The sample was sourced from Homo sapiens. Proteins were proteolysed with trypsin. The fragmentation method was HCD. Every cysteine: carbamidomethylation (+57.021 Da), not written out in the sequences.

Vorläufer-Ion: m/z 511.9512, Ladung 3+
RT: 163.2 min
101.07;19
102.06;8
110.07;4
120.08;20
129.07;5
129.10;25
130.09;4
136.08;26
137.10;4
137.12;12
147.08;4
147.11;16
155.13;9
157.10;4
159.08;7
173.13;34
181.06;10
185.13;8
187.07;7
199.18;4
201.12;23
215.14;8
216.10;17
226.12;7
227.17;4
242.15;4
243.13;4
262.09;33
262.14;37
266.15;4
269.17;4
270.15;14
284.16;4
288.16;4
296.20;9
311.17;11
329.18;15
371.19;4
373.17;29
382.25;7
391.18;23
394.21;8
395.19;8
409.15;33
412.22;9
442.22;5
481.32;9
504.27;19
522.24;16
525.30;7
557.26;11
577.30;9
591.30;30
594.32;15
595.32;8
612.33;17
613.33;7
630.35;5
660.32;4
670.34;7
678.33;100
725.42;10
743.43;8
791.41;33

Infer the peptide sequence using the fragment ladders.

The precursor sits at m/z 511.9512 with charge 3+, so the neutral mass is 1532.832 Da.

With water plus a proton (19.018) as the starting point, the y ladder from the C-terminus reads:
y1 147.11: +128.09 = K
y2 262.14: +115.03 = D
y3 391.18: +129.04 = E
y4 504.27: +113.09 = L/I
y5 591.30: +87.03 = S
y6 678.33: +87.03 = S
y7 791.41: +113.08 = L/I
Last y ion to whole peptide (MH+): 742.43 = an unresolved gap

We read the b series from the N-terminus, starting from a proton (1.007):
b2 201.12: +200.11 = a gap that may be L/I + S, or T + V (this step gives no order)
b3 329.18: +128.06 = Q
b 630.35: +301.17 = an unresolved gap
b 743.43: +113.08 = L/I

From these steps alone: [200.11]Q[301.17]LLSSLEDK. Leu and Ile weigh the same, so both are written L.

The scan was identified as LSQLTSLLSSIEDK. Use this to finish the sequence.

LS accounts for the 200.11 gap (calc. 200.116).
LTS accounts for the 301.17 gap (calc. 301.164).
The whole peptide comes to 1532.830 Da, against 1532.832 measured.

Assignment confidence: near certain, 99%
Ion assignments:
147.11 y1
262.14 y2
391.18 y3
504.27 y4
591.30 y5
678.33 y6
791.41 y7
201.12 b2
329.18 b3
630.35 b6
743.43 b7
129.10 y1-H2O
130.09 y1-NH3
373.17 y3-H2O
660.32 y6-H2O
594.32 y11-H2O^2+
311.17 b3-H2O
525.30 b5-H2O
612.33 b6-H2O
725.42 b7-H2O
173.13 a2
199.18 int. LL-CO
215.14 int. LT
216.10 int. SQ
227.17 int. LL
242.15 int. QL
243.13 int. IE
270.15 int. LSS-H2O
288.16 int. LSS
101.07 Imm-Q
102.06 Imm-E